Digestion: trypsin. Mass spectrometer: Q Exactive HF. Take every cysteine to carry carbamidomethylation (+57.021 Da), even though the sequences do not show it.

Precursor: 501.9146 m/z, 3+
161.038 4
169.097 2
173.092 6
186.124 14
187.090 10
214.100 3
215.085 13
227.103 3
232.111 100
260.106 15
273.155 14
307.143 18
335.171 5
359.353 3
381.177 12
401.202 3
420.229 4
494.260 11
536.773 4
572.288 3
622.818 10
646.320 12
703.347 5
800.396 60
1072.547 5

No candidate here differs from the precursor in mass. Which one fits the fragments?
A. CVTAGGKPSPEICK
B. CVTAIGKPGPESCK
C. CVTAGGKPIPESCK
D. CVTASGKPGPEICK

Answer: D, CVTASGKPGPEICK. How many b and y ions match? 8 for A, 6 for B, 6 for C and 11 for D.

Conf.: 99%
Identified fragments:
ion	m/z
internal TA	173.092
internal GK	186.124
internal PE	227.103
a2+	232.111
b2+	260.106
internal SGK	273.155
y2+	307.143
internal PGPE	381.177
b8++	401.202
y3+	420.229
internal PGPEI	494.260
y10++	536.773
y11++	572.288
y12++	622.818
y5+	646.320
y6+	703.347
y7+	800.396
y10+	1072.547